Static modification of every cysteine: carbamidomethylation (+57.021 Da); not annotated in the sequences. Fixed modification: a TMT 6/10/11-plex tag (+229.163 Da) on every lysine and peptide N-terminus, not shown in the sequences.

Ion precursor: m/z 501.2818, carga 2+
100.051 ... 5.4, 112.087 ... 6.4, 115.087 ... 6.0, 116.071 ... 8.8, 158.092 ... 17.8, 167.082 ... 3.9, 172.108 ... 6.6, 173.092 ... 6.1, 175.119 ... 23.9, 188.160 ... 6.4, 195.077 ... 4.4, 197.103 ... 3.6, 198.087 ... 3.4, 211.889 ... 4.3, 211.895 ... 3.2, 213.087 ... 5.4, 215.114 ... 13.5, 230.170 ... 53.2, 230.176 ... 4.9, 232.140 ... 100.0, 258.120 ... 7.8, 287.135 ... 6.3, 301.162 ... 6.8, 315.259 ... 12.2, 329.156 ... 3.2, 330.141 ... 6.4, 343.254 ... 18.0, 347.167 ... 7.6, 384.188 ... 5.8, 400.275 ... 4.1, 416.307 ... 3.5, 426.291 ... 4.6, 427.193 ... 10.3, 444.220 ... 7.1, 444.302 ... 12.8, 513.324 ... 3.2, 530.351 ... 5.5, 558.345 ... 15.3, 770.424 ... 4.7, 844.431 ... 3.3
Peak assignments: 175.12 -> y1 +R; 232.14 -> y2 +G; 347.17 -> y3 +N(+0.98); 444.22 -> y4 +P; 343.25 -> b1 +L; 444.30 -> b2 +T; 558.35 -> b3 +N; 770.42 -> b5 +PN(+0.98); 158.09 -> y1-NH3; 215.11 -> y2-NH3; 329.16 -> y3-H2O; 330.14 -> y3-NH3; 427.19 -> y4-NH3; 426.29 -> b2-H2O; 315.26 -> a1; 416.31 -> a2; 530.35 -> a3; 213.09 -> int PN(+0.98); 112.09 -> imm R-NH3; 230.17 -> intact tag
ID: LTNPN(+0.98)GR, confident, 99%
Modifications: deamidation on N5
Elemental formula: C39[13C]4H73N12[15N]O14
Mass error: -1.4 ppm
Cleavages seen: 6 of 6
Order not fixed by the main ion series: none

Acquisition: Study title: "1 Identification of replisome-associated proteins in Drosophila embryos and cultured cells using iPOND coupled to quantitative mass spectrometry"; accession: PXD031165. Sample: Drosophila melanogaster. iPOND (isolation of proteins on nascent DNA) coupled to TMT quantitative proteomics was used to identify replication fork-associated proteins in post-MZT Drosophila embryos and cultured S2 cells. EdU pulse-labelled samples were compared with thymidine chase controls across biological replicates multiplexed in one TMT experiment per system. Sample details: material: whole embryos; time: 3-5 h after egg laying (post-MZT); extract: iPOND streptavidin pull-down of EdU-labelled nascent chromatin; multiplexed conditions: EdU pulse and thymidine chase replicates. Proteins were digested with trypsin. Fragmentation | HCD.